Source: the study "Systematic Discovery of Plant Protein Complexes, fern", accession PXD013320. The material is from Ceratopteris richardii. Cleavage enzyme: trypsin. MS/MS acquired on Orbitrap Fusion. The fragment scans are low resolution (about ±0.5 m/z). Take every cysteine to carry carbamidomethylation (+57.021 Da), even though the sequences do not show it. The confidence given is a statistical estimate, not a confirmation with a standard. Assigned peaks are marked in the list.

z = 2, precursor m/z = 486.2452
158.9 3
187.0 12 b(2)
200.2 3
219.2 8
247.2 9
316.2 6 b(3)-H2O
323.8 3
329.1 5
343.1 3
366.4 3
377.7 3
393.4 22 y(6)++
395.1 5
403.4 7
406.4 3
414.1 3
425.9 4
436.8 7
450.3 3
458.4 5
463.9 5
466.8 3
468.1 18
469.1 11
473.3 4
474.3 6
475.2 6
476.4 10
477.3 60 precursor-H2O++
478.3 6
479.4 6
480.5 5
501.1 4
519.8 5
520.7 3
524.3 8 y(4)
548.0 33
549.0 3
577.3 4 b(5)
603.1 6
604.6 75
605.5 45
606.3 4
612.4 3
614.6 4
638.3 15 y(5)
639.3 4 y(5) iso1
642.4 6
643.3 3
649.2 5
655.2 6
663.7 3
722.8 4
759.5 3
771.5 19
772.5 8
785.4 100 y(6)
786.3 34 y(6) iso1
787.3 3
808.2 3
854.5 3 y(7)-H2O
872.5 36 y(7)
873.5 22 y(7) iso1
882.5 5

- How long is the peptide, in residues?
  Peptide length = 8 residues.

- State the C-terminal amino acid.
  It is lysine (K).

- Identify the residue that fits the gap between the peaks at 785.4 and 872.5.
  Observed 87.1, residue mass 87.0, matched to serine (S).

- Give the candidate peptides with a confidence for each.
  VSFNETFK, very high, 98%

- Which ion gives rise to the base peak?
  The peak at m/z 785.4 comes from y(6), that is, the last 6 residues (FNETFK), charge 1+.

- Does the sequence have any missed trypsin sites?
  No missed cleavages.